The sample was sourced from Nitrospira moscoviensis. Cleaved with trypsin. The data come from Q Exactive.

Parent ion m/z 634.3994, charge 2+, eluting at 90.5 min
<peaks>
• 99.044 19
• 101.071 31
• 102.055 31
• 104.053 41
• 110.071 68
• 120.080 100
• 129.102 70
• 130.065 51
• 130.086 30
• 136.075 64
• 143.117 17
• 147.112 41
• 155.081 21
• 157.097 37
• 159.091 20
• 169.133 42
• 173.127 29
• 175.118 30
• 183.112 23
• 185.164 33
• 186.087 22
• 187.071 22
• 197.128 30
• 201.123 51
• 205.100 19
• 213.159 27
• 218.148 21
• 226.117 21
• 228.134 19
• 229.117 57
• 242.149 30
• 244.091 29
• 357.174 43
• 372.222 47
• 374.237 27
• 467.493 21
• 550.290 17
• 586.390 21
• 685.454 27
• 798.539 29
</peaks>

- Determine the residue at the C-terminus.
  Lysine [K].

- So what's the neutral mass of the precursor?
  First m/z − 1.00728, then × 2: 1266.784 Da.

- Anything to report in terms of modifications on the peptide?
  No, none to report.

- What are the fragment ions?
  * 147.112 = y1
* 218.148 = y2
* 374.237 = y4
* 586.390 = y6
* 685.454 = y7
* 798.539 = y8
* 229.117 = b2
* 357.174 = b4
* 129.102 = y1-H2O
* 130.086 = y1-NH3
* 201.123 = a2
* 228.134 = internal GVA
* 242.149 = internal AGL
* 244.091 = internal DAG

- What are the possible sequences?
  1. IDAGLLVLVGVAK, very strong

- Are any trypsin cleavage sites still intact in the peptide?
  Missed sites: 0.

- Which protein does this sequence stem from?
  D-aminoacyl-tRNA deacylase (dtd, A0A0K2GJ88), residues 23 to 35.